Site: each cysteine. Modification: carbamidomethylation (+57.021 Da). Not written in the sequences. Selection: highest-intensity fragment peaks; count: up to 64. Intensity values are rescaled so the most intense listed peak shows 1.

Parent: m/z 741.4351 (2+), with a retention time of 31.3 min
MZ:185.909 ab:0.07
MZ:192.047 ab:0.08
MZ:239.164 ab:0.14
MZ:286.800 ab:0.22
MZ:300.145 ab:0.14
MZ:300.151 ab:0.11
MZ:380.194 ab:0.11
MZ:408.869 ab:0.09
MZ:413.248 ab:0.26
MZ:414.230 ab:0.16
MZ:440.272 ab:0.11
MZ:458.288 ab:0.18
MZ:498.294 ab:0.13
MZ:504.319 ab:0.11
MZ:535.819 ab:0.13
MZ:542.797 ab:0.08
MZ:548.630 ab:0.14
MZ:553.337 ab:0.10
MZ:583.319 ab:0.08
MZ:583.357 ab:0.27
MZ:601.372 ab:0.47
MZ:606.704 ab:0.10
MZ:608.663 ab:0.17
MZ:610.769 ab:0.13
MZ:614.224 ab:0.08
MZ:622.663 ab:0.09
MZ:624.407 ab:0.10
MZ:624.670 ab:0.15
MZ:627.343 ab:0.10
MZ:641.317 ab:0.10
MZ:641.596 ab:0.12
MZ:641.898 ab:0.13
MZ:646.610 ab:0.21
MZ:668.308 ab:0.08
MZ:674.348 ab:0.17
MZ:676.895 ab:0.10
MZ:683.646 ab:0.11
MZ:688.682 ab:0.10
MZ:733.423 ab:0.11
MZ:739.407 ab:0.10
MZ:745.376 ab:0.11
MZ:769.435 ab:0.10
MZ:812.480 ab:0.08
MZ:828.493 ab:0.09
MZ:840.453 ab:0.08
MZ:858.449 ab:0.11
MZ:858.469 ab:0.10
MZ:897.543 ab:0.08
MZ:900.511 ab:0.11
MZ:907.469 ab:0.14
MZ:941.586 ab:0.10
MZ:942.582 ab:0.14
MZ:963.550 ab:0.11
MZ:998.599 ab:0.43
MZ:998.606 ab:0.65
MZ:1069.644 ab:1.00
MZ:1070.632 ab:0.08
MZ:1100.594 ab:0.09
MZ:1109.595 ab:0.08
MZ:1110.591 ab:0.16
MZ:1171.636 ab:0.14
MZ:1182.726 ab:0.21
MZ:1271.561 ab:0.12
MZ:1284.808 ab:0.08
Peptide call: AEVIAGLNLPMLIK
Est. probability: 99%
Modified residues: none
Theoretical neutral mass: 1480.8687 Da
Mass error: -8.8 ppm
Backbone bonds with an ion: 8 of 13
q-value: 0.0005
Source protein: PTS fructose transporter subunit IIA (B7Z12_08880, A0A258D863)
Protein positions: 86-99
Precursor neutral mass: 1480.856 Da
Peak assignments: {"1069.64": "y10", "998.61": "y9", "601.37": "y5", "583.36": "y11-NH3²⁺", "1182.73": "y11", "300.15": "b3", "504.32": "y4", "941.59": "y8", "828.49": "y7", "1109.60": "b11"}

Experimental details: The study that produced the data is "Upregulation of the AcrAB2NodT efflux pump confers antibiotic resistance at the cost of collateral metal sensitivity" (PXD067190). Source species: Caulobacter vibrioides. Sample details: material: whole cells (total protein fraction). The sample was digested using trypsin. Note that the instrument was timsTOF Pro.